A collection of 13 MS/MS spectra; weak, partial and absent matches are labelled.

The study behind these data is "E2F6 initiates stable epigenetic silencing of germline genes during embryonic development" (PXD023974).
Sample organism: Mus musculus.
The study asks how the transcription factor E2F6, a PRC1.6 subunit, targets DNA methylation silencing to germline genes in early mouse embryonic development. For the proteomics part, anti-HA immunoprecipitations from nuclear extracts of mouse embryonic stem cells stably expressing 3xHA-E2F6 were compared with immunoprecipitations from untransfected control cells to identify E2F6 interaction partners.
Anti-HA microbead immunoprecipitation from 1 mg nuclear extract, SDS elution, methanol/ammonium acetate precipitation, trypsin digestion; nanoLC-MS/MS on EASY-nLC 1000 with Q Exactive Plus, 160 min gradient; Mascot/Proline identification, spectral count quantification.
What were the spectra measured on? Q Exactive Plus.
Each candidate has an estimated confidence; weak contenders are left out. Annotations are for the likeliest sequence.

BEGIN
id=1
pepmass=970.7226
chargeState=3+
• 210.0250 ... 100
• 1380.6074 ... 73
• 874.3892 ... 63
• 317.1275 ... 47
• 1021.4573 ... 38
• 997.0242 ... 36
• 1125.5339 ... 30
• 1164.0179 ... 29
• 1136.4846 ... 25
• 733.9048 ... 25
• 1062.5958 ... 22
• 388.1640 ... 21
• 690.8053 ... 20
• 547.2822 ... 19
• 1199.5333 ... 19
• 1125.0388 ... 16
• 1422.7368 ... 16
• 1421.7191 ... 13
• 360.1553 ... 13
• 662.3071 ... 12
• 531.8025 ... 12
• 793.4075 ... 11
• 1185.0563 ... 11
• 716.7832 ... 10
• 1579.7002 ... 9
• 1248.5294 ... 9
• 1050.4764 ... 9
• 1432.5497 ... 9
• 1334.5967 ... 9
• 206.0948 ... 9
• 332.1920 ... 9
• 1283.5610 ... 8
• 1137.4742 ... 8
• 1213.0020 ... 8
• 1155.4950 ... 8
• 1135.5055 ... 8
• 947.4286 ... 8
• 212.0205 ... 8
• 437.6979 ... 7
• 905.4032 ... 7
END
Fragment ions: none
Putative peptide: no confident match

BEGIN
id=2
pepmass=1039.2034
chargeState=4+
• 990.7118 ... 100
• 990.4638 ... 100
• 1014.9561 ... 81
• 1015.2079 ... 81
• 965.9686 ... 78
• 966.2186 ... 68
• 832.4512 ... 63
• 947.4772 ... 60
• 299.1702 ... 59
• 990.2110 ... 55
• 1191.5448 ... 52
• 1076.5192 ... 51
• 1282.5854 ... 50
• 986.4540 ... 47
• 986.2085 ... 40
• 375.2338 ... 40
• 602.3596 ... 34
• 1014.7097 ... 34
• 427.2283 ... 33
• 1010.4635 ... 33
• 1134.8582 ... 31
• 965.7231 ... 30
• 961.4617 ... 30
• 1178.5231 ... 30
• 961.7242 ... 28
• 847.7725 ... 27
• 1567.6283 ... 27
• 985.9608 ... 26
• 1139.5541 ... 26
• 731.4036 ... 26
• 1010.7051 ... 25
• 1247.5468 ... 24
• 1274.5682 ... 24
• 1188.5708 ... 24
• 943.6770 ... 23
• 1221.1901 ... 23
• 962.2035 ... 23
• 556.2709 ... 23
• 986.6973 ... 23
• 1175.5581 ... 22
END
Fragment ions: none
Putative peptide: unknown

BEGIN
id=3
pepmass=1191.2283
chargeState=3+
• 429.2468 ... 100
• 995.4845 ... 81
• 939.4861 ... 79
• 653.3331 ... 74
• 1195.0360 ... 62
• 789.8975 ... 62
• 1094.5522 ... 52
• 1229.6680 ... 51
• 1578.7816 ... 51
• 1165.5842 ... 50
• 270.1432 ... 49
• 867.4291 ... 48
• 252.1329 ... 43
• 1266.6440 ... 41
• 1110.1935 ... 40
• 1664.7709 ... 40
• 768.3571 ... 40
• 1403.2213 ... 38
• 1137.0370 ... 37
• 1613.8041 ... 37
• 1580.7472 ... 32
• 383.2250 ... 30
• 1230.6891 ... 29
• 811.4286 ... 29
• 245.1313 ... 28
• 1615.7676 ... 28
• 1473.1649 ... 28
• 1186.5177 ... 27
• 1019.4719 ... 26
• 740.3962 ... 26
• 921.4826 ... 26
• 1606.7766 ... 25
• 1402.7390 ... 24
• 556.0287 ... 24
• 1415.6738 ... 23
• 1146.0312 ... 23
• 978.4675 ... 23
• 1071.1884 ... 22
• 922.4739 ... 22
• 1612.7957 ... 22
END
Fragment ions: none
Putative peptide: none found

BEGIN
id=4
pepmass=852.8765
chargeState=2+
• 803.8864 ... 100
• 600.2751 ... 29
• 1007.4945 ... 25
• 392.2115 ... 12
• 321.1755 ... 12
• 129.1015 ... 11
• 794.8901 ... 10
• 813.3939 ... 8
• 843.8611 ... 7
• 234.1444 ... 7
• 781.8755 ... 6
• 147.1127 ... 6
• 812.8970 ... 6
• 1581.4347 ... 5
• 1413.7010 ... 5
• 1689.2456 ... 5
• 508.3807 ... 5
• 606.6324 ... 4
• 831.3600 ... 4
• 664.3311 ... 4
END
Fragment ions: none
Putative peptide: no confident match

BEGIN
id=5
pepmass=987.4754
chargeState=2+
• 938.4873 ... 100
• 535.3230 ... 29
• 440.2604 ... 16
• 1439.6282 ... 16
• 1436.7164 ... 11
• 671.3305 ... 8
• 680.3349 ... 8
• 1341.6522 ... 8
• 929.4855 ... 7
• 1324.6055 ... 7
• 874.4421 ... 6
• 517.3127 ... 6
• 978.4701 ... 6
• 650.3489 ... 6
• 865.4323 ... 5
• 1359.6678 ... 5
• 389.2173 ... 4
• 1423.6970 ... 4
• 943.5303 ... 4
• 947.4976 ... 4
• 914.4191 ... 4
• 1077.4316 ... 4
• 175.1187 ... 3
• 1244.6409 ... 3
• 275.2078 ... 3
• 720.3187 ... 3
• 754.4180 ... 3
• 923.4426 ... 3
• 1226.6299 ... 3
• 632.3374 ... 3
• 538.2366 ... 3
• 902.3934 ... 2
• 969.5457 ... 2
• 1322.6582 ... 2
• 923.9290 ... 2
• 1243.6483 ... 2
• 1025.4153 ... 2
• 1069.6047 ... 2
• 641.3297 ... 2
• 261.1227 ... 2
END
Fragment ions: none
Putative peptide: unidentified

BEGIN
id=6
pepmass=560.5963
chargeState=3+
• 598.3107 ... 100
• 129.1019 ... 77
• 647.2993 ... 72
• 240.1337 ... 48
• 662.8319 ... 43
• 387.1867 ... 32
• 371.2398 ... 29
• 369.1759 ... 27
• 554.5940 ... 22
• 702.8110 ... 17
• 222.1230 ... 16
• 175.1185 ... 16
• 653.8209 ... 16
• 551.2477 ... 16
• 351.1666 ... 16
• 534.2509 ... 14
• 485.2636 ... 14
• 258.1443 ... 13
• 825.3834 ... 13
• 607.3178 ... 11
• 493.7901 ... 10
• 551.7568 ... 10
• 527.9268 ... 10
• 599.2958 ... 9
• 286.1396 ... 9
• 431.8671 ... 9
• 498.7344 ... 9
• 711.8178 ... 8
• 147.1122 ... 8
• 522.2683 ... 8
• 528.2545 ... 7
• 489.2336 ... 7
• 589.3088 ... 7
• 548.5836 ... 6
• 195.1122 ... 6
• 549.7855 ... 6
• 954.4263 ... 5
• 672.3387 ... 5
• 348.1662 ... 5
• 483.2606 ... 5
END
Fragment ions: y1 = 175.1185, y3 = 371.2398, y9(2+) = 498.7344, y10(2+) = 534.2509, y12(2+) = 647.2993, y12(3+) = 431.8671, y13(2+) = 711.8178, b2 = 258.1443, b3 = 387.1867, y10-H3PO4(2+) = 485.2636, y11-H3PO4(2+) = 549.7855, y12-H3PO4(2+) = 598.3107, y13-H3PO4(2+) = 662.8319, y13-H2O(2+) = 702.8110, b2-H2O = 240.1337, b3-H2O = 369.1759, precursor-H2O(3+) = 554.5940
Putative peptide: EKEPEAASSRGS[Phospho]PVR (moderate, 65%); or EKEPEAASS[Phospho]RGSPVR (very low, 15%); or EKEPEAAS[Phospho]SRGSPVR (very low, 15%)

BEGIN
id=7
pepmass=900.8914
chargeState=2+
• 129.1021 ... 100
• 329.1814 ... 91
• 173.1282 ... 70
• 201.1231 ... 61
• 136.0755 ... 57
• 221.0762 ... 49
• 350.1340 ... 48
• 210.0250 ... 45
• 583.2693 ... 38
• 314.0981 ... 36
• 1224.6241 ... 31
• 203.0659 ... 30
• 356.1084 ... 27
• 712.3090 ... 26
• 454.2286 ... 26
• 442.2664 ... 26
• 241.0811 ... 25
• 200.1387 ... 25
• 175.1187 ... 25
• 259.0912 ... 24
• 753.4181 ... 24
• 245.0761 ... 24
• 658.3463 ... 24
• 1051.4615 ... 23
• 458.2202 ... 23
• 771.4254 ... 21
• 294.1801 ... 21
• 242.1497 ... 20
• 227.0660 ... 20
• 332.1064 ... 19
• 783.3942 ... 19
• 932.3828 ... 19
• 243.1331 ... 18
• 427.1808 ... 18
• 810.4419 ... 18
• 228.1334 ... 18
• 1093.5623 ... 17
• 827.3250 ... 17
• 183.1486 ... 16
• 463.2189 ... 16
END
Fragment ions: none
Putative peptide: no peptide assigned

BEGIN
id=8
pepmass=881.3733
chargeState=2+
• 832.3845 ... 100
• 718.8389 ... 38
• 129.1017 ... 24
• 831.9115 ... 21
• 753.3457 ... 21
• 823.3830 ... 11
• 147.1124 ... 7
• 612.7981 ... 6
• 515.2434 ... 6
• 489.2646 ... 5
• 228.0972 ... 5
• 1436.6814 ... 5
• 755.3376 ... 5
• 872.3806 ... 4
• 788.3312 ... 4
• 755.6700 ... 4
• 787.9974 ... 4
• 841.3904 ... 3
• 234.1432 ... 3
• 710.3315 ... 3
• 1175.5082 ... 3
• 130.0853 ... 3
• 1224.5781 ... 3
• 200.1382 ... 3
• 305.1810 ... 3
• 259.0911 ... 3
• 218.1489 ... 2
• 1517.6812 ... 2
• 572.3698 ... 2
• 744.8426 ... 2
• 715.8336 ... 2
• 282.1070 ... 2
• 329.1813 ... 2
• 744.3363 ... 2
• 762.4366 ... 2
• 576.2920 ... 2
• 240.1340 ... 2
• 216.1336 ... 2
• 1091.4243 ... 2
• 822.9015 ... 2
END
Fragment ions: none
Putative peptide: unassigned

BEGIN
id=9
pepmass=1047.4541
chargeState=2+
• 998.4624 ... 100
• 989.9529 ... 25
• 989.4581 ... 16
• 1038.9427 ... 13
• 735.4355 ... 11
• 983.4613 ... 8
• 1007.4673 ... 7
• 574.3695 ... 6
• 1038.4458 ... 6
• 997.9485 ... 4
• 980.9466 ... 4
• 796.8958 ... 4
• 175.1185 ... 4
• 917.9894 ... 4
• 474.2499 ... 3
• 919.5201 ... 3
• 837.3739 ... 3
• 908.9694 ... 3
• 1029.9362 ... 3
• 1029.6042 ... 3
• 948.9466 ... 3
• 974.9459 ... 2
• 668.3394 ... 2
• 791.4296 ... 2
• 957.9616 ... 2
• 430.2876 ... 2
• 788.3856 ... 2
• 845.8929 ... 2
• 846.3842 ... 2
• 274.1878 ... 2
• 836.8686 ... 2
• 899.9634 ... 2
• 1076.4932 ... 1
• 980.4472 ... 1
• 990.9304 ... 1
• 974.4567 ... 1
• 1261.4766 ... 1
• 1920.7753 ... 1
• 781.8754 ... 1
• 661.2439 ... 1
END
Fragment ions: y1 = 175.1185, y2 = 274.1878, y3 = 430.2876, y6 = 735.4355, y8 = 989.4581, y9 = 1076.4932, y14(2+) = 781.8754, y15(2+) = 845.8929, b6 = 661.2439, y13-H3PO4(2+) = 668.3394, y15-H3PO4(2+) = 796.8958, y15-H2O(2+) = 836.8686, y15-NH3(2+) = 837.3739, b13-H3PO4 = 1261.4766, precursor-H3PO4(2+) = 998.4624, precursor-H2O(2+) = 1038.4458, precursor-NH3(2+) = 1038.9427, y15(2+) 13C = 846.3842
Putative peptide: NSSDQEGNSVSSS[Phospho]PAHRVR (moderate, 70%); or NSSDQEGNSVS[Phospho]SSPAHRVR (very low, 15%); or NSSDQEGNSVSS[Phospho]SPAHRVR (very low, 10%)

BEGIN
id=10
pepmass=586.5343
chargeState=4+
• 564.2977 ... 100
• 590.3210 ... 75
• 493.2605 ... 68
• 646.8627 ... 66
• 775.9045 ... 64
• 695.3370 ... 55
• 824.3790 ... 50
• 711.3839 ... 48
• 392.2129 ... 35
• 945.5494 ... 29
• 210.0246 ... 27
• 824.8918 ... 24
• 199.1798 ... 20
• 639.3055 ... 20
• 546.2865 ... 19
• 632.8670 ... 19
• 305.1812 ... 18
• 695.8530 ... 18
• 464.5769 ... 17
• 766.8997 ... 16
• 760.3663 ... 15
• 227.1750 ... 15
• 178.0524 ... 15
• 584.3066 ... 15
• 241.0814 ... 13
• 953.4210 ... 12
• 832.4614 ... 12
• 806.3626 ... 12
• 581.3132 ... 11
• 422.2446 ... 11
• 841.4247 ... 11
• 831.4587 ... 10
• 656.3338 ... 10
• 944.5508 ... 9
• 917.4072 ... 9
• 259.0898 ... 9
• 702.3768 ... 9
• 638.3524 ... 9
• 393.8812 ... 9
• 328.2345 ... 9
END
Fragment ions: none
Putative peptide: unidentified

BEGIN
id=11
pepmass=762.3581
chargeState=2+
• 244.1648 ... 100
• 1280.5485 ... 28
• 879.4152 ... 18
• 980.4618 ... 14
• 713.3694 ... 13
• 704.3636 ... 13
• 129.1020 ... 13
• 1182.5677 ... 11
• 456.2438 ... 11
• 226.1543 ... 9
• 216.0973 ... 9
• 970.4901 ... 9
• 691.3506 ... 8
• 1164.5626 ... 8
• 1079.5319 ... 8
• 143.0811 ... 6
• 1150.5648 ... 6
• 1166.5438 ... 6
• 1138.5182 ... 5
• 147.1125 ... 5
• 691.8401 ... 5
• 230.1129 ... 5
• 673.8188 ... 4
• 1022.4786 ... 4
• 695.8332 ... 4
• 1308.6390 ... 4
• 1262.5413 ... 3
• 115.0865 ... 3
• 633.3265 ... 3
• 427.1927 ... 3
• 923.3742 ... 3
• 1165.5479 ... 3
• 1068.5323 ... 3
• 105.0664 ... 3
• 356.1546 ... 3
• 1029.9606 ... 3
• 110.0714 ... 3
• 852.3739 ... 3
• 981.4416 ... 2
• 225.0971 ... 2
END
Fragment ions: y1 = 147.1125, y2 = 244.1648, y4 = 456.2438, y11 = 1166.5438, b2 = 143.0811, b3 = 230.1129, b13 = 1280.5485, y1-H2O = 129.1020, y2-H2O = 226.1543, b11-H3PO4 = 970.4901, b13-H3PO4 = 1182.5677, b13-H2O = 1262.5413, a2 = 115.0865, precursor-H3PO4(2+) = 713.3694, internal SQ = 216.0973
Putative peptide: AASQGSGLKTS[Phospho]PDPK (moderate, 75%); or AASQGSGLKT[Phospho]SPDPK (very low, 20%)

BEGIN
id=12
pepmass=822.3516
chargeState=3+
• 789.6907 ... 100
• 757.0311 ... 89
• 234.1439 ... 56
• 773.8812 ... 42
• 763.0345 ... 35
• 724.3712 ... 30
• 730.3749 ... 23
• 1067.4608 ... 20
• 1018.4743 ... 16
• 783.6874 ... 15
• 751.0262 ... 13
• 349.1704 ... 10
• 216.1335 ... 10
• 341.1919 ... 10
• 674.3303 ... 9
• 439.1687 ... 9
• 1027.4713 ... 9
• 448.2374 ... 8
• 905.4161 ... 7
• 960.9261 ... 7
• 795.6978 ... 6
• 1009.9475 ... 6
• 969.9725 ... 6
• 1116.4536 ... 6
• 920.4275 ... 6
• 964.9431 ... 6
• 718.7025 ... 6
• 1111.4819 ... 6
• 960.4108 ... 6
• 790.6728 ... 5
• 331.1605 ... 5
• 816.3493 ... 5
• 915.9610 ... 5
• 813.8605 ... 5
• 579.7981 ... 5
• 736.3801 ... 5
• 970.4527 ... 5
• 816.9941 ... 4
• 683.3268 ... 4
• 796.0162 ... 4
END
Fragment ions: none
Putative peptide: not identified

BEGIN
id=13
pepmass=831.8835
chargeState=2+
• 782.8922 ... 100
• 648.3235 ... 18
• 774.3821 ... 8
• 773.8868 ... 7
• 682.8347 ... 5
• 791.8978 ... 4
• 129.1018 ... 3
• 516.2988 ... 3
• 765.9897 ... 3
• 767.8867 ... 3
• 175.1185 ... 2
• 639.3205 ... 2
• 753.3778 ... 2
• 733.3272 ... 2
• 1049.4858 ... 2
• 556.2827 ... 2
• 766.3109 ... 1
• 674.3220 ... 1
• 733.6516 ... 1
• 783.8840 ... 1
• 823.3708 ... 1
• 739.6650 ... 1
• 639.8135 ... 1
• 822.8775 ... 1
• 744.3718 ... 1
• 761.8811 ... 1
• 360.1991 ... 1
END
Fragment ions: none
Putative peptide: unknown